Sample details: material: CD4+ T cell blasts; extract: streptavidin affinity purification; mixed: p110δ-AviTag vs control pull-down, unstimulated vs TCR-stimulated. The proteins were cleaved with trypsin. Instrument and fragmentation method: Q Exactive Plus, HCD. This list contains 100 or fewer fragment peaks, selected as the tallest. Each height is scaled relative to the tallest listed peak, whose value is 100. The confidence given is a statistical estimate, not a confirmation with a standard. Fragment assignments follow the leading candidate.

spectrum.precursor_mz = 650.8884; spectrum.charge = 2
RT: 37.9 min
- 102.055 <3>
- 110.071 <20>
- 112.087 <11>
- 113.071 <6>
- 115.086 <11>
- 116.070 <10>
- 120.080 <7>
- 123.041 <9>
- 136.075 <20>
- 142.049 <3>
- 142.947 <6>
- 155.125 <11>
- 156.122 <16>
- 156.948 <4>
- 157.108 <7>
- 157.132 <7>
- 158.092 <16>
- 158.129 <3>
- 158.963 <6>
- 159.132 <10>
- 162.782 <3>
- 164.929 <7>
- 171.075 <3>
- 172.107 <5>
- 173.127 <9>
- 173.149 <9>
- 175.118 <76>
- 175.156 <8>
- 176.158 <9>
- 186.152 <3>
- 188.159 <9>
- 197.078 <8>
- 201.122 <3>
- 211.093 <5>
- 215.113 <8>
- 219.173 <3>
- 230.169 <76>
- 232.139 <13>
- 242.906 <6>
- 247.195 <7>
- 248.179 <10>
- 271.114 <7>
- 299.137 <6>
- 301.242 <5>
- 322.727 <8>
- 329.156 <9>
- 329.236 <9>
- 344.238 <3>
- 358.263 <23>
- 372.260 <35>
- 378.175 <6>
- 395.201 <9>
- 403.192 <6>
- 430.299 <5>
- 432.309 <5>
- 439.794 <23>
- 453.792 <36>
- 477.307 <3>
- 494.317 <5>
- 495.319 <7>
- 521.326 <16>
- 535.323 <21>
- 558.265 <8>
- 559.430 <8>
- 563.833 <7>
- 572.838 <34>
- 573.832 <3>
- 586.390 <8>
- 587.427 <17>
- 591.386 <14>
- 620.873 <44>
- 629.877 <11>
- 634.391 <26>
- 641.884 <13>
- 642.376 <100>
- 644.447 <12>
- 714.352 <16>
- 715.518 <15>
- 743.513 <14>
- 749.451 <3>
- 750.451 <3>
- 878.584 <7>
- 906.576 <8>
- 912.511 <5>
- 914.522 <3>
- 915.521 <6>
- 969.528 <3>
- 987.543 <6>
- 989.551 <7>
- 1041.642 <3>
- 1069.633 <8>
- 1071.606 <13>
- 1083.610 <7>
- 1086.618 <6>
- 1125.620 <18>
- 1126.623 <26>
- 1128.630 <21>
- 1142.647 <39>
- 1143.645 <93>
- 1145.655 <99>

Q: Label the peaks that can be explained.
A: 175.118 y1 +R, 232.139 y2 +G, 395.201 y3 +Y, 558.265 y4 +Y, 714.352 y6 +GV, 587.427 b1 +(+229.16)-K(+229.16), 644.447 b2 +G, 743.513 b3 +V, 906.576 b4 +Y, 453.792 b4^2, 1069.633 b5 +Y, 535.323 b5^2, 563.833 b6^2 +G, 157.108 y1-H2O, 158.092 y1-NH3, 215.113 y2-NH3, 378.175 y3-NH3, 559.430 a1, 715.518 a3, 878.584 a4, 1041.642 a5, 641.884 p-H2O^2, 642.376 p-NH3^2, 112.087 imm(R-NH3), 136.075 imm(Y), 230.169 tag ion

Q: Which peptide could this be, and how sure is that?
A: (+229.16)-K(+229.16)GVYYGR
Confidence: very high, 99%

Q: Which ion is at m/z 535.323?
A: m/z 535.323 is assigned as b5^2, that is, the first 5 residues (KGVYY), charge 2+.

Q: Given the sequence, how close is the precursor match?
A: -6.3 ppm, based on a calculated m/z of 650.8925.

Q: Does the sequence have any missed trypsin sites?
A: 1, located after K1.